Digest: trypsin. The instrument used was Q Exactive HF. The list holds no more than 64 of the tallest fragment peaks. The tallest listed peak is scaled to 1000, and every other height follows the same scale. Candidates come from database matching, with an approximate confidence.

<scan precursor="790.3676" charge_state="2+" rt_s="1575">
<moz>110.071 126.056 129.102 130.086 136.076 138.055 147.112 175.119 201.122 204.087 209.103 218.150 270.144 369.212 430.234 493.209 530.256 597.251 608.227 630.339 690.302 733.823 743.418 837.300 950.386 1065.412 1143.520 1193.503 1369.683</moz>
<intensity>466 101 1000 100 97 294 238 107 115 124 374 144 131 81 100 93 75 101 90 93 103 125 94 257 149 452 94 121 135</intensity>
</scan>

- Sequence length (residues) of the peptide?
  Length: 15 residues.

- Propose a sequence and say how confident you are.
  ISSVKDLGGDDC(+57.02)DAK - very high, 99%

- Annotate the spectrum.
  147.112 = y1 | 218.150 = y2 | 493.209 = y4 | 608.227 = y5 | 837.300 = y8 | 950.386 = y9 | 1065.412 = y10 | 1193.503 = y11 | 597.251 = y11++ | 690.302 = y13++ | 733.823 = y14++ | 201.122 = b2 | 630.339 = b6 | 743.418 = b7 | 129.102 = y1-H2O | 130.086 = y1-NH3 | 270.144 = b3-H2O | 369.212 = b4-H2O